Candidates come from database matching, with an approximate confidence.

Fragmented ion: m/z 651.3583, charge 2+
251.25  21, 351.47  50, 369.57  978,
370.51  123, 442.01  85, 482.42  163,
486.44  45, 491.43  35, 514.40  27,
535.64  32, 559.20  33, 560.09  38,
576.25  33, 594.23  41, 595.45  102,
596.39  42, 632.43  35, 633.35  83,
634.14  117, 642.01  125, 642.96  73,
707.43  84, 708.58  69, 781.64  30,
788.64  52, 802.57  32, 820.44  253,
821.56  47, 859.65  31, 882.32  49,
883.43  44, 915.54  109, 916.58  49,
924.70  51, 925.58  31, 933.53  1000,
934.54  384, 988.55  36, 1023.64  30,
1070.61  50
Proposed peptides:
  DYVSEIIIPPR [confident]
Mods: none; Molecular formula: C60H96N14O18; Theoretical neutral mass: 1300.7027 Da; Precursor mass error: -0.5 ppm; Backbone bonds with an ion: 5 of 10; Protein: Uncharacterized transporter sll0640 (sll0640, P72958); Protein positions: 228-238; Taxon: Synechocystis sp.
Identified fragments: 933.53 b8+, 934.54 b8+ isotope, 820.44 b7+, 482.42 y4+, 915.54 b8-H2O+, 595.45 y5+, 707.43 b6+, 924.70 y8+, 821.56 b7+ isotope, 596.39 y5+ isotope, 576.25 b5-H2O+, 802.57 b7-H2O+, 925.58 y8+ isotope, 1023.64 y9+, 251.25 a2+

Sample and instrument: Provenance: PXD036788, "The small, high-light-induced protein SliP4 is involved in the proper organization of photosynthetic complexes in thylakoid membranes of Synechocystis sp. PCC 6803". The sample was taken from Synechocystis sp. PCC 6803. The protease here was trypsin. The mass spectrometer was LTQ Orbitrap Velos. Fragment masses are of low resolution, good to about 0.5 m/z.